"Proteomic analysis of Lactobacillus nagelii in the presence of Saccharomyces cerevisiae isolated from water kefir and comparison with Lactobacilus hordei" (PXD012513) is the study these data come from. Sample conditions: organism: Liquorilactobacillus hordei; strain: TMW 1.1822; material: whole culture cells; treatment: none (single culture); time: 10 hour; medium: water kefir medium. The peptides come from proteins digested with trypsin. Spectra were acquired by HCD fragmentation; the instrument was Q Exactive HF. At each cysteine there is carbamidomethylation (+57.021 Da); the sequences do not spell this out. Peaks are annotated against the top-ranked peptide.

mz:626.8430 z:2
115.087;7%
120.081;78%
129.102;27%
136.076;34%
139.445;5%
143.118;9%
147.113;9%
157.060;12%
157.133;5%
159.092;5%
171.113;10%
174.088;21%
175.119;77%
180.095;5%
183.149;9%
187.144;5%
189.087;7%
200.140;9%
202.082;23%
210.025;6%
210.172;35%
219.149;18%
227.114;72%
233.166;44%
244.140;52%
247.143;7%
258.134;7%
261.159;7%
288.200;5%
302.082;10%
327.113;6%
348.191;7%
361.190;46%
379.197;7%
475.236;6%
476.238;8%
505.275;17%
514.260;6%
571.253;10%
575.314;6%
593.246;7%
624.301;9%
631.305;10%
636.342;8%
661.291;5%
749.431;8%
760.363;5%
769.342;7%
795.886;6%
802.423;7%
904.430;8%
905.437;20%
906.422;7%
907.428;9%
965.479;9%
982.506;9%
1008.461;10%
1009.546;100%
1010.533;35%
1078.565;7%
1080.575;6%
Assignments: imm. Y 136.076, y1 175.119, b2-NH3 227.114, b2 244.140, y2 288.200, y8²⁺ 505.275, y5 636.342, y6 749.431, b7 802.423, b8 965.479, y8 1009.546, b9 1078.565
Assignment: SRPYIANYLR 99%
Mods: none; Theoretical neutral mass: 1251.6724 Da; Precursor mass error: -0.8 ppm; Matched intensity: 38%; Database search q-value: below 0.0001; Stretches of unproven order: S1-R2, P3-Y4, A6-N7
Further peaks fit a co-eluting peptide: FVTFEGPEGSGK (2+), giving y1 147.113, b2 247.143, b3 348.191, b5 624.301, y7 631.305, y10 1008.461